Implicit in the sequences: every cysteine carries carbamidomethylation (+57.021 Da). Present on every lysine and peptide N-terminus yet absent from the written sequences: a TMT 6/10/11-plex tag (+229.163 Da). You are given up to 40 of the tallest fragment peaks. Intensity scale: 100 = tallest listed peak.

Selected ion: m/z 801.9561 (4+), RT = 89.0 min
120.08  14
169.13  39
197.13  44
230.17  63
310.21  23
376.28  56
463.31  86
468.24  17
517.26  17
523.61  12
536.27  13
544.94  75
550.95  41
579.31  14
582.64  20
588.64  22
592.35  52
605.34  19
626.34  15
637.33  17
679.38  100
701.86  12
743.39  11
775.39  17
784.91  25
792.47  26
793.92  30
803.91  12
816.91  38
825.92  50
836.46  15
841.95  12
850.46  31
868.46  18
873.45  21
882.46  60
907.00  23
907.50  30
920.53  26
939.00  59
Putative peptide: AM(ox)ESHKDEFTIIPVLVGALSESK
ID confidence: 99%
Other possibilities: -
Molecular formula: C135[13C]12H241N30[15N]3O43S; Calculated mass: 3203.7720 Da; Share of listed intensity explained: 72%; Backbone bonds with an ion: 12 of 22; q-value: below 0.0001; Source protein: Protein MEMO1 (Memo1, Q91VH6); Position in protein: 143-165; Precursor neutral mass: 3203.795 Da; Stretches of unproven order: A1-D7, P13-V16, G17-A18
Assignments: y1 (376.28), y2 (463.31), y3 (592.35), y4 (679.38), y5 (792.47), y7 (920.53), b7 2+ (637.33), b8 2+ (701.86), b8 3+ (468.24), b9 2+ (775.39), b9 3+ (517.26), b10 2+ (825.92), b10 3+ (550.95), b11 2+ (882.46), b11 3+ (588.64), b12 2+ (939.00), b12 3+ (626.34), b10-H2O 2+ (816.91), b11-H2O 2+ (873.45), int PV-CO (169.13), int PV (197.13), int IPV (310.21), immonium F (120.08), intact tag (230.17)

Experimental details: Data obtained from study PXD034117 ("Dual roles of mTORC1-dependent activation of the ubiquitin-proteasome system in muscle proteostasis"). The sample material stems from Mus musculus. The sample: material: skeletal muscle. Protease for the digest: trypsin. The data come from Q Exactive HF.